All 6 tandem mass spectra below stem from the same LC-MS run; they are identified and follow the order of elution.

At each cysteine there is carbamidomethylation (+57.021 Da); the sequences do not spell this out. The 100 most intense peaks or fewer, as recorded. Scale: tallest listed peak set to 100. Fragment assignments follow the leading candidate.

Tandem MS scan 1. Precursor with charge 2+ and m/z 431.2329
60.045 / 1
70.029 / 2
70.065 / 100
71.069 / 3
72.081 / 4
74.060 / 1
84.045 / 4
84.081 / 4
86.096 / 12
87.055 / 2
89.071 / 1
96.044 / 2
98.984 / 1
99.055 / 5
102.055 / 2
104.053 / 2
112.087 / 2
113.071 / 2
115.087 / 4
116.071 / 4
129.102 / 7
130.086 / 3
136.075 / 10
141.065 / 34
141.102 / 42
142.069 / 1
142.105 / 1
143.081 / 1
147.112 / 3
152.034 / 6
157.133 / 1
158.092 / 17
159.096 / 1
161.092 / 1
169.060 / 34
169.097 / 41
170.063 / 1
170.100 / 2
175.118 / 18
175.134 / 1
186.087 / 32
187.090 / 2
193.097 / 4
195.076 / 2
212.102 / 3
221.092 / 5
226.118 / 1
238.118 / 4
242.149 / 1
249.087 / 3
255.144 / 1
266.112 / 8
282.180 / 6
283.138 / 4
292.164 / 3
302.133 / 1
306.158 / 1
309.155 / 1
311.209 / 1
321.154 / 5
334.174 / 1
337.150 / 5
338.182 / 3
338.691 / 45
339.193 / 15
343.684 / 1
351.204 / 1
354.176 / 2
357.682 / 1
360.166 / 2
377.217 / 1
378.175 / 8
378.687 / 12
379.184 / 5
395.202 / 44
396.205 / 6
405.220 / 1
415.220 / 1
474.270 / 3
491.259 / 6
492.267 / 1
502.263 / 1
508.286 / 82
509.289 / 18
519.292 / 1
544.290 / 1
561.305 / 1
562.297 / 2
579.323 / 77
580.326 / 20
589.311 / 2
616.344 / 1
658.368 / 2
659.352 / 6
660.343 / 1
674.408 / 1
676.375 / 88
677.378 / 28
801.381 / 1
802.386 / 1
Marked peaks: 175.118 is y1+ +R, 338.182 is y2+ +Y, 395.202 is y3+ +G, 508.286 is y4+ +L, 579.323 is y5+ +A, 676.375 is y6+ +P, 338.691 is y6++, 186.087 is b2+ +AN, 283.138 is b3+ +P, 354.176 is b4+ +A, 321.154 is y2-NH3+, 378.175 is y3-NH3+, 491.259 is y4-NH3+, 562.297 is y5-NH3+, 659.352 is y6-NH3+, 169.060 is b2-NH3+, 266.112 is b3-NH3+, 337.150 is b4-NH3+, 158.092 is a2+, 255.144 is a3+, 141.102 is int(PA-CO), 169.097 is int(PA), 193.097 is int(GY-CO), 212.102 is int(NP), 221.092 is int(GY), 242.149 is int(ALG), 282.180 is int(PAL), 334.174 is int(LGY), 502.263 is int(PALGY), 70.065 is imm P, 86.096 is imm L/I, 87.055 is imm N, 112.087 is imm R-NH3, 136.075 is imm Y, 71.069 is imm P 13C, 142.105 is int(PA-CO) 13C, 159.096 is a2+ 13C, 170.063 is b2-NH3+ 13C, 170.100 is int(PA) 13C, 187.090 is b2+ 13C, 339.193 is y6++ 13C, 396.205 is y3+ 13C, 492.267 is y4-NH3+ 13C, 509.289 is y4+ 13C, 580.326 is y5+ 13C, 677.378 is y6+ 13C
Candidate: ANPALGYR
How sure: secure
Also possible: -
Protein match: ATP1B (MEDL_63627, A0A8S3V676) | Precursor neutral mass: 860.451 Da

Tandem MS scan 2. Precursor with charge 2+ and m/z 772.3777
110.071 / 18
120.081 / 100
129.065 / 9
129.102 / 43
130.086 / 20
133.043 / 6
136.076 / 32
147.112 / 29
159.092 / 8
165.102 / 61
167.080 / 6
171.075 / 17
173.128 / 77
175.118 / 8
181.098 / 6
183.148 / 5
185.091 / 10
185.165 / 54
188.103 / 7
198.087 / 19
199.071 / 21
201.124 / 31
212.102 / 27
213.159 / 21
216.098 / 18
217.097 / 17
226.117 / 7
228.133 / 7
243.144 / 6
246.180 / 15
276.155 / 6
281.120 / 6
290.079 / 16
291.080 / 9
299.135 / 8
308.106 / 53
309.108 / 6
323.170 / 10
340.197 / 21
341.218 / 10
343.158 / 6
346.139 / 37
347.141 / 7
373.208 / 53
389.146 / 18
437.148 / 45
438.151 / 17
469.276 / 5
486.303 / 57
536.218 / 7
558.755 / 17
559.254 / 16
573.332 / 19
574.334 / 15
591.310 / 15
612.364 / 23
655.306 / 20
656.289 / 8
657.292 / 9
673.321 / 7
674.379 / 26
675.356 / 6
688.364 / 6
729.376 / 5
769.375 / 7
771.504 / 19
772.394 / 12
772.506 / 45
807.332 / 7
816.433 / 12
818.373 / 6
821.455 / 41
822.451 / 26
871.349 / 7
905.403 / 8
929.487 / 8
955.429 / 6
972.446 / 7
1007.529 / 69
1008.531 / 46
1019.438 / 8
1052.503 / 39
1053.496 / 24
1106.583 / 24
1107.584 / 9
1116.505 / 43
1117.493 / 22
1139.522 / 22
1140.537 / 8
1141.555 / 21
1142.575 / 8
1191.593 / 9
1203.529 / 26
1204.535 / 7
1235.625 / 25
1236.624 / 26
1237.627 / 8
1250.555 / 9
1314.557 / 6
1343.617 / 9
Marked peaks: 147.112 is y1+ +K, 486.303 is y4+ +PNK, 573.332 is y5+ +S, 674.379 is y6+ +T, 821.455 is y7+ +F, 1007.529 is y8+ +W, 1106.583 is y9+ +V, 1235.625 is y10+ +E, 308.106 is b2+ +FC, 437.148 is b3+ +E, 536.218 is b4+ +V, 129.102 is y1-H2O+, 130.086 is y1-NH3+, 469.276 is y4-NH3+, 299.135 is int(SPN), 340.197 is int(PNK), 389.146 is int(CEV), 120.081 is imm F, 133.043 is imm C(cam), 159.092 is imm W, 309.108 is b2+ 13C, 438.151 is b3+ 13C, 574.334 is y5+ 13C, 1008.531 is y8+ 13C, 1107.584 is y9+ 13C, 1236.624 is y10+ 13C, 1237.627 is y10+ 13C2
Candidate: FCEVWFTSPNKK selected as M+1
How sure: secure
Also possible: -
Protein match: Malectin-B,Malectin-A,Malectin (MEDL_4312, A0A8S3Q367) | Precursor neutral mass: 1542.741 Da (M+1 peak)

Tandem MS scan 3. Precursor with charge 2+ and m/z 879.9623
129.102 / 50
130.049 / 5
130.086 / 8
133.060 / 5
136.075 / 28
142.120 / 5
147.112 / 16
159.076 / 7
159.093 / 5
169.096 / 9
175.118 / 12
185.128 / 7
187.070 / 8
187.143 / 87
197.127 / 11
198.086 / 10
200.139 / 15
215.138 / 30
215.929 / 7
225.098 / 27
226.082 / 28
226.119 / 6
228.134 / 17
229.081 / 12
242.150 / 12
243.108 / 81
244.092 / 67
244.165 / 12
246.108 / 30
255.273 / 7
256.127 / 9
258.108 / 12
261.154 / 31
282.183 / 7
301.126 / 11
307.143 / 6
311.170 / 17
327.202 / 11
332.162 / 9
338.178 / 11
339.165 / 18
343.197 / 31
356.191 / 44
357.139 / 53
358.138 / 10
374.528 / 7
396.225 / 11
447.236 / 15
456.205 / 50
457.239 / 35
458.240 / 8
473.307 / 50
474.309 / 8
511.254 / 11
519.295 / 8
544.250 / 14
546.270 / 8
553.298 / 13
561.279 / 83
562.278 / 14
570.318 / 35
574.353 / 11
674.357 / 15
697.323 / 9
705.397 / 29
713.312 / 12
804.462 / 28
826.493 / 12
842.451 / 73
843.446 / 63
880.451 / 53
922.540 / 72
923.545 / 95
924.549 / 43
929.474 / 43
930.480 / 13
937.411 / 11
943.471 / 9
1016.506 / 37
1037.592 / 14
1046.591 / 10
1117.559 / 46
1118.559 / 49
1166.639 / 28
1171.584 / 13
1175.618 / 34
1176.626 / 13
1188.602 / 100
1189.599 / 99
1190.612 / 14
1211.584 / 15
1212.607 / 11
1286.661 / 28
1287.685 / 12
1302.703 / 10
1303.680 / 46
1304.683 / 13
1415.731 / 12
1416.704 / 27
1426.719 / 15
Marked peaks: 147.112 is y1+ +K, 261.154 is y2+ +N, 447.236 is y3+ +W, 561.279 is y4+ +N, 674.357 is y5+ +I, 842.451 is y7+ +PA, 929.474 is y8+ +S, 1016.506 is y9+ +S, 1117.559 is y10+ +T, 1188.602 is y11+ +A, 1415.731 is y13+ +NI, 215.138 is b2+ +TI, 343.197 is b3+ +Q, 457.239 is b4+ +N, 570.318 is b5+ +I, 129.102 is y1-H2O+, 130.086 is y1-NH3+, 544.250 is y4-NH3+, 1171.584 is y11-NH3+, 197.127 is b2-H2O+, 553.298 is b5-NH3+, 187.143 is a2+, 256.127 is int(SPA), 282.183 is int(PAI), 356.191 is int(IQN), 396.225 is int(PAIN), 159.093 is imm W, 458.240 is b4+ 13C, 562.278 is y4+ 13C, 930.480 is y8+ 13C, 1118.559 is y10+ 13C, 1189.599 is y11+ 13C, 1190.612 is y11+ 13C2
Candidate: TIQNIATSSPAINWNK selected as M+1
How sure: secure
Also possible: -
Protein match: MMEL1 (MEDL_17309, A0A8S3R7I6) | Precursor neutral mass: 1757.910 Da (M+1 peak)

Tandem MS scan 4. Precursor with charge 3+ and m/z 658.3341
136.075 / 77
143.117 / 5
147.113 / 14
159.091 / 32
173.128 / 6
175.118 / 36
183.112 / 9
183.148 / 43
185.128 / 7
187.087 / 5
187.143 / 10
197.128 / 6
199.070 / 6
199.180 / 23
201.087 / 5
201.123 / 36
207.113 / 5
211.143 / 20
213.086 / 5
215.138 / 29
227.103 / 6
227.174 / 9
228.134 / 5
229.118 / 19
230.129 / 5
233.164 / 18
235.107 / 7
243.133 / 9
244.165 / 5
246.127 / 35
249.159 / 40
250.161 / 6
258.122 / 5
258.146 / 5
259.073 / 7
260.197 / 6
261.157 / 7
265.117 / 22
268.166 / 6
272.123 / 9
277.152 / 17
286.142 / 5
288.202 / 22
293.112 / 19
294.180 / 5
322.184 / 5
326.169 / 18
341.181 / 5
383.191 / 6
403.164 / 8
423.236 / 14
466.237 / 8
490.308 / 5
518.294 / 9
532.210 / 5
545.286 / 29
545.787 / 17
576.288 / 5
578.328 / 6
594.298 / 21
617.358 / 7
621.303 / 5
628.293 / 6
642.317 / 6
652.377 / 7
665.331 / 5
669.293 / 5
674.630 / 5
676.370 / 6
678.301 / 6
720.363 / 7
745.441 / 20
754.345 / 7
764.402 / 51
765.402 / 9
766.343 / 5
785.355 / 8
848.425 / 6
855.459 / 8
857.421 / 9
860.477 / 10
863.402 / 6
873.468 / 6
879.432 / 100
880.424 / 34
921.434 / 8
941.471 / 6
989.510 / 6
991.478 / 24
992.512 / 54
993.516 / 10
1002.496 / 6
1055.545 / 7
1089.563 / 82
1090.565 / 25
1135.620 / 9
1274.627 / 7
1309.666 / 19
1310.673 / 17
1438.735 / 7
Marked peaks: 175.118 is y1+ +R, 288.202 is y2+ +I, 518.294 is y4+ +TE, 617.358 is y5+ +V, 745.441 is y6+ +K, 860.477 is y7+ +D, 1135.620 is y9+ +FQ, 1309.666 is y11+ +SS, 1438.735 is y12+ +E, 848.425 is y14++ +AW, 277.152 is b2+ +LY, 678.301 is b11++, 921.434 is y15-NH3++, 249.159 is a2+, 136.075 is imm Y, 159.091 is imm W, 250.161 is a2+ 13C, 1310.673 is y11+ 13C
Candidate: LYAWESSFQDKVTEIR selected as M+1
How sure: probable
Also possible: -
Protein match: ABC-type glutathione-S-conjugate transporter (MEDL_3617, A0A8S3PYI9) | Precursor neutral mass: 1971.980 Da (M+1 peak)

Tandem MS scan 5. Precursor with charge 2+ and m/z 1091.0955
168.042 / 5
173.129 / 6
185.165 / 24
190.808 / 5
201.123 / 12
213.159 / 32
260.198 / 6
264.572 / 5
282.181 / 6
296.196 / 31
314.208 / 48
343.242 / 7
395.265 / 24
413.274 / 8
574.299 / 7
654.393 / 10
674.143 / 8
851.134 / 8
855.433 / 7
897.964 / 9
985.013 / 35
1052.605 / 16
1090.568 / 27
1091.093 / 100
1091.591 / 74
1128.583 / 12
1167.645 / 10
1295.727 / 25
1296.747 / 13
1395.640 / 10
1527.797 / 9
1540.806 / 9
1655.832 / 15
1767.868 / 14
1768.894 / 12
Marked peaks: 260.198 is y2+ +LK, 654.393 is y6+, 1052.605 is y10+, 1167.645 is y11+ +D, 1295.727 is y12+ +K, 213.159 is b2+ +IV, 314.208 is b3+ +T, 413.274 is b4+ +V, 1128.583 is b10+, 296.196 is b3-H2O+, 395.265 is b4-H2O+, 185.165 is a2+, 173.129 is int(VT-CO), 201.123 is int(VT)
Candidate: IVTVLDEDKDGIIDASHVLK selected as M+1
How sure: probable
Also possible: -
Protein match: Mitochondrial proton/calcium exchanger protein (MEDL_37658, A0A8S3T1Q3) | Precursor neutral mass: 2180.176 Da (M+1 peak)

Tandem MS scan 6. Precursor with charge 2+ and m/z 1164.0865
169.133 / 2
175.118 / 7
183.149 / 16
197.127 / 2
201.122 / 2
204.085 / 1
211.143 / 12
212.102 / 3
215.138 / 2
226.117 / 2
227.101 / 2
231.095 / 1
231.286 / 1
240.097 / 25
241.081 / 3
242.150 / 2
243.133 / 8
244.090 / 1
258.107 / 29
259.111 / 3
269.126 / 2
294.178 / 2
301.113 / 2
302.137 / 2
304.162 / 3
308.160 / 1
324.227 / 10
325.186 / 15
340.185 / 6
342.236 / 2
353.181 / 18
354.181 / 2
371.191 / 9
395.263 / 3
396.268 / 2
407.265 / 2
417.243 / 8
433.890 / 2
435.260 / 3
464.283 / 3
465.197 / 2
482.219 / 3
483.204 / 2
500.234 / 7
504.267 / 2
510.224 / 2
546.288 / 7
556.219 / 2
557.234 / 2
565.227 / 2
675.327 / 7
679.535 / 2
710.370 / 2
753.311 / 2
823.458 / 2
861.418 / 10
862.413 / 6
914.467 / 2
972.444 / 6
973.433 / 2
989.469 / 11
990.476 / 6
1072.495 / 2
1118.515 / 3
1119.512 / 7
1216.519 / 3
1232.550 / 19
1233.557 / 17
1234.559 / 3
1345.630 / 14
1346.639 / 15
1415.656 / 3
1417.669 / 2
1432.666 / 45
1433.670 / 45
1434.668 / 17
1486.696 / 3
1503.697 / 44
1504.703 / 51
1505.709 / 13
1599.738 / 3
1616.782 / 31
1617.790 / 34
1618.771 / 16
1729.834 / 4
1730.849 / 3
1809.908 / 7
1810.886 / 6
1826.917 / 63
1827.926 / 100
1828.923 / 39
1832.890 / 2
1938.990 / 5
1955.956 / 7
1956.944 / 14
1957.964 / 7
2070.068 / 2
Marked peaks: 175.118 is y1+ +R, 304.162 is y2+ +E, 417.243 is y3+ +L, 546.288 is y4+ +E, 675.327 is y5+ +E, 861.418 is y6+ +W, 989.469 is y7+ +Q, 1118.515 is y8+ +E, 1232.550 is y9+ +N, 1345.630 is y10+ +L, 1432.666 is y11+ +S, 1503.697 is y12+ +A, 1616.782 is y13+ +L, 1826.917 is y15+ +PI, 1955.956 is y16+ +E, 258.107 is b2+ +EQ, 371.191 is b3+ +I, 500.234 is b4+ +E, 710.370 is b6+ +PI, 823.458 is b7+ +L, 972.444 is y7-NH3+, 1415.656 is y11-NH3+, 1486.696 is y12-NH3+, 1599.738 is y13-NH3+, 1809.908 is y15-NH3+, 240.097 is b2-H2O+, 241.081 is b2-NH3+, 353.181 is b3-H2O+, 482.219 is b4-H2O+, 483.204 is b4-NH3+, 183.149 is int(PI-CO), 201.122 is int(SL), 211.143 is int(PI), 215.138 is int(IE-CO), 227.101 is int(EP), 242.150 is int(QI), 243.133 is int(IE), 244.090 is int(NE), 324.227 is int(PIL), 340.185 is int(IEP), 395.263 is int(PILA), 259.111 is b2+ 13C, 354.181 is b3-H2O+ 13C, 396.268 is int(PILA) 13C, 862.413 is y6+ 13C, 990.476 is y7+ 13C, 1119.512 is y8+ 13C, 1233.557 is y9+ 13C, 1234.559 is y9+ 13C2, 1346.639 is y10+ 13C, 1433.670 is y11+ 13C, 1434.668 is y11+ 13C2, 1504.703 is y12+ 13C, 1505.709 is y12+ 13C2, 1617.790 is y13+ 13C, 1827.926 is y15+ 13C, 1828.923 is y15+ 13C2, 1956.944 is y16+ 13C, 1957.964 is y16+ 13C2
Candidate: EQIEPILASLNEQWEELER selected as M+1
How sure: secure
Also possible: -
Protein match: Spectrin beta chain (MEDL_33066, A0A8S3SNE2) | Precursor neutral mass: 2326.158 Da (M+1 peak)

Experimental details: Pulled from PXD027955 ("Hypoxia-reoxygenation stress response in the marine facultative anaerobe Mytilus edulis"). Taxonomy: Mytilus edulis. Sample conditions: material: digestive gland mitochondria; extract: phosphoprotein enrichment; treatment: normoxic control. Protease for the digest: trypsin. Data were collected on Q Exactive.